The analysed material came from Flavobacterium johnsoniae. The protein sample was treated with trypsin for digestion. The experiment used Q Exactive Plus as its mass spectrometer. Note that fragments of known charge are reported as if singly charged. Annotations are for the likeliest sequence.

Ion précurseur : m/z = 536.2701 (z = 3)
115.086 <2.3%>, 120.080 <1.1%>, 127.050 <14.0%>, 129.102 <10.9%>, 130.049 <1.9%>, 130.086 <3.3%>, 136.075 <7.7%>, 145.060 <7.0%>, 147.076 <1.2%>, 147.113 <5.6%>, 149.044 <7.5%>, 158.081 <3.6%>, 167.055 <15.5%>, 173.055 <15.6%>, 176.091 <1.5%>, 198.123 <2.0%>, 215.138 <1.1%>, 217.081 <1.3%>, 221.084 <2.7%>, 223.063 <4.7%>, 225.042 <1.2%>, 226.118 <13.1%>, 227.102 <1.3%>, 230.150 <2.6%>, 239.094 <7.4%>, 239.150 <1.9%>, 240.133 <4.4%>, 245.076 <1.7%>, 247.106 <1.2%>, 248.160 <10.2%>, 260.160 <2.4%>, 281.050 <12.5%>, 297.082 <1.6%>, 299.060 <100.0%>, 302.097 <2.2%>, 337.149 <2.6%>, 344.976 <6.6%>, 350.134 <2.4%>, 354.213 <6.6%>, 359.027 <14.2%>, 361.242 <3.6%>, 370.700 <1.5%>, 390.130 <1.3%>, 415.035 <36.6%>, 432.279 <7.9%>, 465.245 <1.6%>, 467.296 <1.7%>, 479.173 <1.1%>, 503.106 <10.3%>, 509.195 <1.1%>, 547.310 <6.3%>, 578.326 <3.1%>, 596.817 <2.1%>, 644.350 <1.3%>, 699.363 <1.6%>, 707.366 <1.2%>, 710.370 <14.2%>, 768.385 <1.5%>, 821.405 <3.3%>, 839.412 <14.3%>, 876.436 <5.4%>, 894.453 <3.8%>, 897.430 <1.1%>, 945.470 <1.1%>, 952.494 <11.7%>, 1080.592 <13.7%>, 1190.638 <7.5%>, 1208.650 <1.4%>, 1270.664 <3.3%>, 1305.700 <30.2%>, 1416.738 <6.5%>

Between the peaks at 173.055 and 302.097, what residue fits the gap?
The interval measures 129.042 and matches glutamate (E), residue mass 129.043.

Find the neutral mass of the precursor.
That works out to 1605.788 Da: (m/z − 1.00728) × 3.

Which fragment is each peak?
147.113 y(1) | 248.160 y(2) | 361.242 y(3) | 432.279 y(4) | 547.310 y(5) | 710.370 y(6) | 839.412 y(7) | 952.494 y(8) | 1080.592 y(9) | 1208.650 y(10) | 1305.700 y(11) | 173.055 b(2) | 302.097 b(3) | 768.385 b(7) | 897.430 b(8) | 129.102 y(1)-H2O | 130.086 y(1)-NH3 | 230.150 y(2)-H2O | 821.405 y(7)-H2O | 1190.638 y(10)-H2O | 644.350 y(11)-H2O++ | 1416.738 y(12)-H2O | 509.195 b(5)-H2O | 145.060 a(2) | 350.134 int. YDA | 354.213 int. PQK | 467.296 int. PQKI | 479.173 int. EYDA | 136.075 immonium Y

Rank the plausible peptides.
GDEPQKIEYDALTK
Assignment confidence: 99%

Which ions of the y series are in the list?
y1, y2, y3, y4, y5, y6, y7, y8, y9, y10 and y11.

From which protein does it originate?
Peptidase family M28 (SAMN05444388_102191, A0A1M5IP66), residues 302 to 315.